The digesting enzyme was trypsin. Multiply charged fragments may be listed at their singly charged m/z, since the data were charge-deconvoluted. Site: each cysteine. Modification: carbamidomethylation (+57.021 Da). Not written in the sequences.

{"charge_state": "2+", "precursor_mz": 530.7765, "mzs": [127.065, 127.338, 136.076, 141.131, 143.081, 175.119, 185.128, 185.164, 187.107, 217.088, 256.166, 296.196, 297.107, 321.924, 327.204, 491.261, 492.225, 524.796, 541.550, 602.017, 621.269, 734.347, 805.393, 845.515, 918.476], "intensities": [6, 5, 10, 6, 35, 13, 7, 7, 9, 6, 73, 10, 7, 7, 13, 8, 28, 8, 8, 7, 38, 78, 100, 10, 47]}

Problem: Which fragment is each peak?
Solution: 143.081 b1 | 175.119 y1 | 185.128 int. LA | 256.166 b2 | 327.204 b3 | 492.225 y4 | 621.269 y5 | 734.347 y6 | 805.393 y7 | 918.476 y8

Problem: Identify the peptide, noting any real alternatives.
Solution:
* (carb)-VLALEAMDR [85%]

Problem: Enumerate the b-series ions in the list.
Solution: b1, b2 and b3.